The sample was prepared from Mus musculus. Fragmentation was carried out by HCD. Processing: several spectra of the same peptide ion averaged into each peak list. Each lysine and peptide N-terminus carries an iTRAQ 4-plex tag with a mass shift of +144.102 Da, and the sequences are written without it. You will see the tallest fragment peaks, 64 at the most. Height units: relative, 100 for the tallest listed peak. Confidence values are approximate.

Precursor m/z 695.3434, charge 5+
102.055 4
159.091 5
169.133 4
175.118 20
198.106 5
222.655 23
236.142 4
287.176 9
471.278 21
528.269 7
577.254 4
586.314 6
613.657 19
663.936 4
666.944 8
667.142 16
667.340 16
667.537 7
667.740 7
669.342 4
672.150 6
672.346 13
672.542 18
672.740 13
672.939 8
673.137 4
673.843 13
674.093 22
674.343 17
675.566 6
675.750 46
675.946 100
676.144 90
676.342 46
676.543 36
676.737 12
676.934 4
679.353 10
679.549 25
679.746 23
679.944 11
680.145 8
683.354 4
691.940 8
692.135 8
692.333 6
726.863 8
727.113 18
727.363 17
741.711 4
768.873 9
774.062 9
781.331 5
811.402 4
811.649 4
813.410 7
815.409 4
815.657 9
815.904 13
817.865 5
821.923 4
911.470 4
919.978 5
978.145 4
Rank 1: RTS(+79.97)PDSERPPASEPVWERPWSVEEIRR [medium, 80%]; RT(+79.97)SPDSERPPASEPVWERPWSVEEIRR [very low, 10%]
Localization is not certain.
Assignments for the first candidate:
175.118 y1
222.655 y3^2+
287.176 y4^2+
586.314 y9^2+
821.923 y12^2+
919.978 y14^2+
613.657 y14^3+
741.711 y18^3+
774.062 y19^3+
781.331 b5
577.254 b8^2+
817.865 b13^2+
813.410 y12-NH3^2+
911.470 y14-NH3^2+
471.278 b3-H3PO4
236.142 b3-H3PO4^2+
683.354 b5-H3PO4
528.269 b8-H3PO4^2+
768.873 b13-H3PO4^2+
675.750 p-H3PO4^5+
691.940 p-NH3^5+
102.055 imm E
159.091 imm W
675.946 p-H3PO4^5+ isotope
676.144 p-H3PO4^5+ 2nd isotope
676.342 p-H3PO4^5+ 3rd isotope
692.135 p-NH3^5+ isotope
692.333 p-NH3^5+ 2nd isotope